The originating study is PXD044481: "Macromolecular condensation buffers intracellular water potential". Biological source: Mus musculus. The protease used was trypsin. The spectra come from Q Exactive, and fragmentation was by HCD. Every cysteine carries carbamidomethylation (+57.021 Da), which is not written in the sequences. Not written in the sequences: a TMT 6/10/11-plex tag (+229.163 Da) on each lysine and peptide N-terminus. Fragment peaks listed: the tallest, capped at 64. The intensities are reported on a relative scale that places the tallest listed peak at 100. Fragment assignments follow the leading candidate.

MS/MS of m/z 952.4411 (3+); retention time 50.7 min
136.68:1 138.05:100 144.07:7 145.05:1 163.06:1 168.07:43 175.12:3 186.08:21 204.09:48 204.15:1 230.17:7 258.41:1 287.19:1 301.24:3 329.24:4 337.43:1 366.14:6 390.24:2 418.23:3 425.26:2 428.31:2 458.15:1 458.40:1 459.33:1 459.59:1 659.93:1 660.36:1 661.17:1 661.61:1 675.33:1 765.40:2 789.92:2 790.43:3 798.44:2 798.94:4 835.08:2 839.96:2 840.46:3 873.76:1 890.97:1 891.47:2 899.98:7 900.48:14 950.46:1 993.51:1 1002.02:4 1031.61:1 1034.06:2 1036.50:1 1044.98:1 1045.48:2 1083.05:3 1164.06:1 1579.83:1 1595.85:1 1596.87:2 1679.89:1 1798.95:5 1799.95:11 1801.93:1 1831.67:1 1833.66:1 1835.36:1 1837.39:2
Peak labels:
175.12	y1
425.26	y3
765.40	y7
329.24	b1
428.31	b2
950.46	y9-NH3
301.24	a1
138.05	oxonium HexNAc fragment
144.07	oxonium HexNAc fragment
168.07	oxonium HexNAc-2H2O
186.08	oxonium HexNAc-H2O
204.09	oxonium HexNAc
366.14	oxonium HexHexNAc
798.44	Y0(2+)
899.98	Y1(2+)
1595.85	Y0
1798.95	Y1
230.17	cleaved tag
798.94	Y0(2+) isotope
900.48	Y1(2+) isotope
1596.87	Y0 isotope
1799.95	Y1 isotope
Candidate sequences:
- VVN(+1257.45)STTGPGEHLR via the M+2 peak	good
Modified residues: an N-glycan of composition HexNAc3Hex4 on N3
Formula: C113[13C]4H194N23[15N]O57
Bonds covered: 5 of 12
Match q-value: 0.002
Source protein: Thrombospondin-1 (Thbs1, P35441)
Position in protein: 1065-1077
Protein's organism: Mus musculus
Measured neutral mass: 2854.301 Da (M+2 peak)